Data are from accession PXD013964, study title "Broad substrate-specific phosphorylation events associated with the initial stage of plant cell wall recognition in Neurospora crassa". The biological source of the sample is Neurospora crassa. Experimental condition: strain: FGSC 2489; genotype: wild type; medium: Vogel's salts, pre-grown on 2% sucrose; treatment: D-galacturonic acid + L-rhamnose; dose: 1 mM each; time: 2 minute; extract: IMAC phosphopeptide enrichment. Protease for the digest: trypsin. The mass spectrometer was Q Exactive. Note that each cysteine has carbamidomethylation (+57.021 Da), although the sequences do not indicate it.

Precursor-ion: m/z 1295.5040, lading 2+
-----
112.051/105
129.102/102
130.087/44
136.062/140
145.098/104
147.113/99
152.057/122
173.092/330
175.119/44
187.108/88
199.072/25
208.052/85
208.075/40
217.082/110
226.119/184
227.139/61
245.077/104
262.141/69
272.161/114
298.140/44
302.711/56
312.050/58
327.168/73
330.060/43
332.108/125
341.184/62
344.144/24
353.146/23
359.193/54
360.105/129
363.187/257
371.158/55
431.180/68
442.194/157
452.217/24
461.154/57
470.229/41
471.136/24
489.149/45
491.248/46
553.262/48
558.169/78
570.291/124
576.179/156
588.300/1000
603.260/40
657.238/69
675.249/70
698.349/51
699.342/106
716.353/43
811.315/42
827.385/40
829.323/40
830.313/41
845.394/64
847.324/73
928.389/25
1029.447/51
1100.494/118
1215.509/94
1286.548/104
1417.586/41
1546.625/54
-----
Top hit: TAVSEDEDVEMADAS(ph)DEQPQTDK - 99%
Mods: phosphorylation on S15; Molecular formula: C99H157N26O51PS; Monoisotopic mass: 2588.9949 Da; Mass error: -0.6 ppm; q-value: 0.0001; Source protein: PWWP domain-containing protein (crf4-3, Q7SH45); Protein positions: 320-342; Observed mass: 2588.993 Da; Stretches of unproven order: T1-A2, E5-D6, E7-D8, V9-A12, D13-D16
Annotated peaks:
147.11,y1
262.14,y2
363.19,y3
491.25,y4
588.30,y5
716.35,y6
845.39,y7
657.24,y11^2+
173.09,b2
272.16,b3
359.19,b4
603.26,b6
847.32,b8
129.10,y1-H2O
130.09,y1-NH3
570.29,y5-H2O
698.35,y6-H2O
699.34,y6-NH3
827.39,y7-H2O
1029.45,y9-H3PO4
1100.49,y10-H3PO4
1215.51,y11-H3PO4
1286.55,y12-H3PO4
1417.59,y13-H3PO4
1546.63,y14-H3PO4
341.18,b4-H2O
470.23,b5-H2O
829.32,b8-H2O
928.39,b9-H2O
145.10,a2
187.11,int VS
199.07,int SE-H2O
217.08,int SE
226.12,int QP
245.08,int ED
327.17,int PQT
332.11,int SED
344.14,int EDV
360.11,int DED
431.18,int VSED
442.19,int PQTD
461.15,int SEDE
489.15,int EDED